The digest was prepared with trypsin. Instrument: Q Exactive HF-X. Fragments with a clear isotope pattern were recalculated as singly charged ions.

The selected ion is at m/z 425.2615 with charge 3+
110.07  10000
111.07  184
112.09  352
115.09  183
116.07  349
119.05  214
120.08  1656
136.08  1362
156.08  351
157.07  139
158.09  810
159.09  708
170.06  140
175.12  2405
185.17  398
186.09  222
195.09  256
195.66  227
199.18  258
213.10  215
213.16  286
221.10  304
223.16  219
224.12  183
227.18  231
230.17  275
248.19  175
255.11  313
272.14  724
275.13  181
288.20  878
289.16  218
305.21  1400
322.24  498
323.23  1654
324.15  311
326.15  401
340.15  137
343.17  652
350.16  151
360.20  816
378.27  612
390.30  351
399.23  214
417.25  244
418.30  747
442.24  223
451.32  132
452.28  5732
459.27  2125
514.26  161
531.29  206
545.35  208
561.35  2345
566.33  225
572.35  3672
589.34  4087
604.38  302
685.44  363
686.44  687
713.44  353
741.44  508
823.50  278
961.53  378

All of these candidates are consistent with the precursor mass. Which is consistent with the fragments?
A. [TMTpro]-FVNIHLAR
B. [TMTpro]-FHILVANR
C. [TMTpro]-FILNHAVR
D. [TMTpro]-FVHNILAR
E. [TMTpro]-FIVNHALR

Answer: B, [TMTpro]-FHILVANR. Matched b and y ions: 2 for A, 8 for B, 2 for C, 2 for D and 3 for E.

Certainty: 0.99
Peak identities: 110.07 is imm(H), 112.09 is imm(R-NH3), 120.08 is imm(F), 158.09 is y1-NH3, 175.12 is y1, 185.17 is int LV-CO, 186.09 is int AN, 199.18 is int IL-CO, 213.16 is int LV, 227.18 is int IL, 272.14 is y2-NH3, 289.16 is y2, 305.21 is intact tag, 343.17 is y3-NH3, 360.20 is y3, 442.24 is y4-NH3, 452.28 is b1, 459.27 is y4, 561.35 is a2, 572.35 is y5, 589.34 is b2, 685.44 is y6